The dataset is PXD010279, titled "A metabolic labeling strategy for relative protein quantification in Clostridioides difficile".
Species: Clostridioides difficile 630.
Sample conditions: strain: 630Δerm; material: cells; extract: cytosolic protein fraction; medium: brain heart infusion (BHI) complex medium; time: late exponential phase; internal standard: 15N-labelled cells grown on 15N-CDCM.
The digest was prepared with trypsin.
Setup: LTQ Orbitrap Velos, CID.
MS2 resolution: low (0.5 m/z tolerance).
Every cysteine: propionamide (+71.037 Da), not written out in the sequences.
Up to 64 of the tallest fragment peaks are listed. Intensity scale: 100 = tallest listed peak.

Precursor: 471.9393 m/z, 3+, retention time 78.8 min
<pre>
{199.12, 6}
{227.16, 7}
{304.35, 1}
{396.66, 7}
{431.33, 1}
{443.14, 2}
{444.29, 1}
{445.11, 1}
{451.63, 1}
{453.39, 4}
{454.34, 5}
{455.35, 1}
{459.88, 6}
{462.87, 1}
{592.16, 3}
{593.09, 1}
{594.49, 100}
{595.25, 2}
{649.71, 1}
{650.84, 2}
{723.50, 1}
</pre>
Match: ILPIEIAEEMKK (prob. 60%)
Peak annotations: 199.12 a2, 227.16 b2, 396.66 y10^3+, 594.49 y10^2+